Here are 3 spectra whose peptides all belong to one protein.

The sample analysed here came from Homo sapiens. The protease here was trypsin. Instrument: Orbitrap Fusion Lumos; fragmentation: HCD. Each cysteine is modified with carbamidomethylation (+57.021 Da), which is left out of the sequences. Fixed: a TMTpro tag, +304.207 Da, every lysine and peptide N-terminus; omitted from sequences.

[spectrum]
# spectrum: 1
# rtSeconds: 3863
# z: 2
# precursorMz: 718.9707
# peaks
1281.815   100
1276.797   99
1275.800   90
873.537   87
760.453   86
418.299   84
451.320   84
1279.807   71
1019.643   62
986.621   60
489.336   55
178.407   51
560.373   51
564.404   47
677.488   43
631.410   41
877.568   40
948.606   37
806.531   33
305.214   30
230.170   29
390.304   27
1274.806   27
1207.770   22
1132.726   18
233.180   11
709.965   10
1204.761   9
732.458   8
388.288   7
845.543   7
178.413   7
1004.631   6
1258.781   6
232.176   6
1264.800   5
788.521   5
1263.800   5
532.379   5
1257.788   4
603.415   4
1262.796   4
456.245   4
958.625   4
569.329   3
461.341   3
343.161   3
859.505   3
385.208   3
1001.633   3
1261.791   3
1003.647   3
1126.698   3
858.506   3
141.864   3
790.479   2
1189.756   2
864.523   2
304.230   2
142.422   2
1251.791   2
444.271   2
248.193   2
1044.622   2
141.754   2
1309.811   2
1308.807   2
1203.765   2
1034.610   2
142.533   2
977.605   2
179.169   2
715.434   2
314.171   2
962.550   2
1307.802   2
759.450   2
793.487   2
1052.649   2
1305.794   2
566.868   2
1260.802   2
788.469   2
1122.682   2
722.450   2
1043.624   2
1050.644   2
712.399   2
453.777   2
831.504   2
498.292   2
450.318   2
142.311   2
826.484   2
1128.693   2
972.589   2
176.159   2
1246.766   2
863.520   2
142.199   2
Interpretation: LAAAELLK
P(correct): 0.99
Lower-ranked matches: none close
Fragment annotation: 305.21 (intact tag) | 314.17 (int. AEL) | 343.16 (int. AAAE) | 385.21 (int. AAEL) | 390.30 (a1+) | 418.30 (b1+) | 451.32 (y1+) | 461.34 (a2+) | 489.34 (b2+) | 532.38 (a3+) | 560.37 (b3+) | 564.40 (y2+) | 603.42 (a4+) | 631.41 (b4+) | 677.49 (y3+) | 709.97 (prec-H2O++) | 732.46 (a5+) | 760.45 (b5+) | 788.52 (y4-H2O+) | 806.53 (y4+) | 845.54 (a6+) | 873.54 (b6+) | 877.57 (y5+) | 948.61 (y6+) | 958.63 (a7+) | 986.62 (b7+) | 1001.63 (y7-H2O+) | 1019.64 (y7+)

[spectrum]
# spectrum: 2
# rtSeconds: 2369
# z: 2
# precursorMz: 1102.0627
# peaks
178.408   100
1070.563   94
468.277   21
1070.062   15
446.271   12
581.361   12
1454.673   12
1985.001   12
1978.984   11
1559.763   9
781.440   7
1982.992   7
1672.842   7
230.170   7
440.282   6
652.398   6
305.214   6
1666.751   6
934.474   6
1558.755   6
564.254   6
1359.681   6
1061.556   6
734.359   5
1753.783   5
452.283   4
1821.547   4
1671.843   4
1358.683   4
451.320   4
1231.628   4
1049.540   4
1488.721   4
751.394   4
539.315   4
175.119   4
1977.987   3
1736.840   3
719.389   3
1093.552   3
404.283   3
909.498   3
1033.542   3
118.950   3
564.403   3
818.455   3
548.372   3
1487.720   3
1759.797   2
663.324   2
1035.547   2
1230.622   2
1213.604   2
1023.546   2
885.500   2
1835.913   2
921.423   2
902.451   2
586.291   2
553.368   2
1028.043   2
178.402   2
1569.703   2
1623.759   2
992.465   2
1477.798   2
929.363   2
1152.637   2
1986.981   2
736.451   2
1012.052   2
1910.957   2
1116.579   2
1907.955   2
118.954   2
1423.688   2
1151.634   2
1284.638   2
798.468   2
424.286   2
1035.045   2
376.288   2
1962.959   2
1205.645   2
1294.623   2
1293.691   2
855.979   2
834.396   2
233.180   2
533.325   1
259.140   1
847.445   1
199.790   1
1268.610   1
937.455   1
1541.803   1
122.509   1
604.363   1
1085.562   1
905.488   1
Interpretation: YIAEQNM(ox)VSIAVGCATR
P(correct): 0.99
Lower-ranked matches: none close
Fragment annotation: 175.12 (y1+) | 259.14 (y2-NH3+) | 305.21 (intact tag) | 440.28 (a1+) | 468.28 (b1+) | 553.37 (a2+) | 564.25 (y5+) | 581.36 (b2+) | 652.40 (b3+) | 663.32 (y6+) | 734.36 (y7+) | 781.44 (b4+) | 847.45 (y8+) | 909.50 (b5+) | 934.47 (y9+) | 1023.55 (b6+) | 1033.54 (y10+) | 1070.06 (prec-CH4SO++) | 1093.55 (prec-NH3++) | 1116.58 (y11-CH4SO+) | 1205.65 (b8-CH4SO+) | 1230.62 (y12-CH4SO+) | 1294.62 (y12+) | 1358.68 (y13-CH4SO+) | 1359.68 (y13-CH4SO+ 13C) | 1487.72 (y14-CH4SO+) | 1488.72 (y14-CH4SO+ 13C) | 1558.76 (y15-CH4SO+) | 1559.76 (y15-CH4SO+ 13C) | 1671.84 (y16-CH4SO+) | 1672.84 (y16-CH4SO+ 13C)

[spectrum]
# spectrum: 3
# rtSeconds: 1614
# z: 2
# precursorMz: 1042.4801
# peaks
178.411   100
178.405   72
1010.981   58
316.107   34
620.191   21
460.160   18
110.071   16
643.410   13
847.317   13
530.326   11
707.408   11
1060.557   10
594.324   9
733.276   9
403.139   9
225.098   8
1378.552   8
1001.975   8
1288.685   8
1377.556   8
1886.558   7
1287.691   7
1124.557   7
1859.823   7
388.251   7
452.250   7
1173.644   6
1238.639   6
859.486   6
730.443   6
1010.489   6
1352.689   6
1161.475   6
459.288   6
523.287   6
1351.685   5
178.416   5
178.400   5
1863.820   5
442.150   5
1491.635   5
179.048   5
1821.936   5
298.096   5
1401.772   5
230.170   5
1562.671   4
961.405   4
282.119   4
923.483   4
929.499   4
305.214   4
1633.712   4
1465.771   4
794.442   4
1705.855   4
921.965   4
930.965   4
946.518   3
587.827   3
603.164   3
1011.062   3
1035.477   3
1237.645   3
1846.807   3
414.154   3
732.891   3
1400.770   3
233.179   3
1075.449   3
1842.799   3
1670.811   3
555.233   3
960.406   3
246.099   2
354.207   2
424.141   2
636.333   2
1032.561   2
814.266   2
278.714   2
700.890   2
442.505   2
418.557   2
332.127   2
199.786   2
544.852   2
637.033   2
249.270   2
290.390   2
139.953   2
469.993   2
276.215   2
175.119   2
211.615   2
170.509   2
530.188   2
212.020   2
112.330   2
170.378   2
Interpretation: M(ox)AAISESNINLCGSHC
P(correct): 0.99
Lower-ranked matches: none close
Fragment annotation: 110.07 (H immonium) | 179.05 (y1+) | 282.12 (int. GSH) | 298.10 (y2-H2O+) | 305.21 (intact tag) | 316.11 (y2+) | 403.14 (y3+) | 442.15 (y4-H2O+) | 452.25 (b1+) | 459.29 (b2-CH4SO+) | 460.16 (y4+) | 523.29 (b2+) | 530.33 (b3-CH4SO+) | 594.32 (b3+) | 620.19 (y5+) | 643.41 (b4-CH4SO+) | 707.41 (b4+) | 730.44 (b5-CH4SO+) | 733.28 (y6+) | 794.44 (b5+) | 847.32 (y7+) | 859.49 (b6-CH4SO+) | 923.48 (b6+) | 946.52 (b7-CH4SO+) | 960.41 (y8+) | 1060.56 (b8-CH4SO+) | 1124.56 (b8+) | 1161.48 (y10+) | 1173.64 (b9-CH4SO+) | 1237.65 (b9+) | 1287.69 (b10-CH4SO+) | 1288.69 (b10-CH4SO+ 13C) | 1351.69 (b10+) | 1352.69 (b10+ 13C) | 1377.56 (y12+) | 1378.55 (y12+ 13C) | 1400.77 (b11-CH4SO+)

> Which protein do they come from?
Transketolase (TKT, P29401).

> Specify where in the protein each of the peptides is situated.
YIAEQNMVSIAVGCATR (363-379), MAAISESNINLCGSHC (402-417), LAAAELLK (516-523).

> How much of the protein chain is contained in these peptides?
7% (41 of 623 residues).